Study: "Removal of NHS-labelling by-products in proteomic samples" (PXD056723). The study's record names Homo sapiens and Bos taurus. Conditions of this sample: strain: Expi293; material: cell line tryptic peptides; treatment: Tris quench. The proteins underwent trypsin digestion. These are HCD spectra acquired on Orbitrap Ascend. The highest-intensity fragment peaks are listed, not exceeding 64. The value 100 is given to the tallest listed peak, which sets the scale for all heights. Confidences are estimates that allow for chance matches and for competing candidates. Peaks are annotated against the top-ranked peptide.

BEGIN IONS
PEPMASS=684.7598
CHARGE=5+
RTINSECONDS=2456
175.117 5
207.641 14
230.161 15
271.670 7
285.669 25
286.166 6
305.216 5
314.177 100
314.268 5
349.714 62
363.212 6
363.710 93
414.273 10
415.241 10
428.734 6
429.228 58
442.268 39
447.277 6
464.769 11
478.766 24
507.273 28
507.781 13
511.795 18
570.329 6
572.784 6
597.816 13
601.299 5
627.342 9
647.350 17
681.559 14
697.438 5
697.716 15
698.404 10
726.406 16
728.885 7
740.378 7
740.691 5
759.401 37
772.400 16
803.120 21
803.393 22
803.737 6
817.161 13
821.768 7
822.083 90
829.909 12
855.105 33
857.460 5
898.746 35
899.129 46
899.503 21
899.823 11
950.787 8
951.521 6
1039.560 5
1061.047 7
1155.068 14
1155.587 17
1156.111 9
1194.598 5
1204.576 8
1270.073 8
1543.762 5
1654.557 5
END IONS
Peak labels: 175.117 (y1 +R), 447.277 (y5 2+), 511.795 (y6 2+ +E), 597.816 (y8 2+ +GD), 647.350 (y9 2+ +V), 728.885 (y10 2+ +Y), 1543.762 (y11 +S), 772.400 (y11 2+), 829.909 (y12 2+ +D), 697.716 (y13 3+ +K[+304.2071]), 759.401 (y15 3+ +GQ), 822.083 (y17 3+ +GM), 855.105 (y18 3+ +V), 442.268 (b1 +[+304.2071]-H), 570.329 (b2 +Q), 285.669 (b2 2+), 627.342 (b3 +G), 314.177 (b3 2+), 726.406 (b4 +V), 363.710 (b4 2+), 857.460 (b5 +M), 429.228 (b5 2+), 478.766 (b6 2+ +V), 507.273 (b7 2+ +G), 572.784 (b8 2+ +M), 601.299 (b9 2+ +G), 414.273 (a1)
Proposed sequence: [+304.2071]-HQGVMVGMGQK[+304.2071]DSYVGDEAQSK[+304.2071]R
Posterior probability: 99%
Calculated mass: 3418.7907 Da
Explained intensity: 59%
Cleavages seen: 18 of 22
Order not fixed by the main ion series: G16-D17, A19-K22